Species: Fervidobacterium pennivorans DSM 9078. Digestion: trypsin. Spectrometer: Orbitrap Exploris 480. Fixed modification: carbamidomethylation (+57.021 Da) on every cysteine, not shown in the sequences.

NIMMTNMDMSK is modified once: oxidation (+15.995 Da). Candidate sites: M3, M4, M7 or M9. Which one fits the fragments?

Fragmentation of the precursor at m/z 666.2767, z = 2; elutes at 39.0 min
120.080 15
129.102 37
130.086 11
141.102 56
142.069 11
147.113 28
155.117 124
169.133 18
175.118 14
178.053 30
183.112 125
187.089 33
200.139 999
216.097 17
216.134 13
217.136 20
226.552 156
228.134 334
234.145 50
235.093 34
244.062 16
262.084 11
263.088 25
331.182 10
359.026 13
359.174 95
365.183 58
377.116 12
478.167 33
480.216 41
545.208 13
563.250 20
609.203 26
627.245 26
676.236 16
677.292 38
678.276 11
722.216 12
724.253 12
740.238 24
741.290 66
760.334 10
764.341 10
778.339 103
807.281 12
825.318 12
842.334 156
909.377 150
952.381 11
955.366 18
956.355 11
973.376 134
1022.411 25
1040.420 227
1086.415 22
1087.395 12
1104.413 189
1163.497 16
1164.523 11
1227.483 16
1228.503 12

The location is M7: NIMMTNM[+15.9949]DMSK. Ion evidence (y3 at 365.183 and y4 at 480.216) fits M7, not M9. Ion evidence (y5 at 627.245, y6 at 741.290 and y7 at 842.334) fits M7, not M4. When tested against b3 at 359.174, y7 at 842.334 and y8 at 973.376, the placement at M7 holds and the placement at M3 does not.

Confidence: 0.99
Interpreted peaks:
129.102  y1-H2O
130.086  y1-NH3
147.113  y1
200.139  a2
216.097  internal TN
216.134  y2-H2O
228.134  b2
234.145  y2
235.093  internal MM-CO
262.084  internal NM[+15.9949]
263.088  internal MM
331.182  a3
359.174  b3
365.183  y3
480.216  y4
563.250  y5-CH4SO
627.245  y5
677.292  y6-CH4SO
724.253  y6-NH3
741.290  y6
778.339  y7-CH4SO
825.318  y7-NH3
842.334  y7
909.377  y8-CH4SO
955.366  y8-H2O
956.355  y8-NH3
973.376  y8
1040.420  y9-CH4SO
1086.415  y9-H2O
1087.395  y9-NH3
1104.413  y9